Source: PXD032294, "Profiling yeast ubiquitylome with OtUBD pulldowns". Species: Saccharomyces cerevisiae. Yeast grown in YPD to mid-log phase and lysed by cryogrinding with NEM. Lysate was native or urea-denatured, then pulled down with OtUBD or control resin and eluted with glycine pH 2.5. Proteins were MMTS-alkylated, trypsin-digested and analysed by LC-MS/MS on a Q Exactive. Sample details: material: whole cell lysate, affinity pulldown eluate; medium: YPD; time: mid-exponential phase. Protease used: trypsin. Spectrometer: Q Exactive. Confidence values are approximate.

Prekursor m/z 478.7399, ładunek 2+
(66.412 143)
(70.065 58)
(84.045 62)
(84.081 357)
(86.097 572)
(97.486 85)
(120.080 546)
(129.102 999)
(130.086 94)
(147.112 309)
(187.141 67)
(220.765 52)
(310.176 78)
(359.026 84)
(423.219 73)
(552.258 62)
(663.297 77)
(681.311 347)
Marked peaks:
y1 147.112
y3 423.219
y4 552.258
b5 681.311
y1-H2O 129.102
y1-NH3 130.086
y5-H2O 663.297
immonium E-H2O 84.045
immonium K-NH3 84.081
immonium F 120.080
Sequences that fit:
  FKEEFEK | 99%
Chemical formula: C45H65N9O14
Calculated monoisotopic mass: 955.4651 Da
Mass error: +0.2 ppm
Explained intensity: 72%
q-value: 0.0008
Protein: Ran-specific GTPase-activating protein 1 (YRB1, P41920)
Location: 187-193
Species: Saccharomyces cerevisiae
Order not shown by the fragments: F1-E3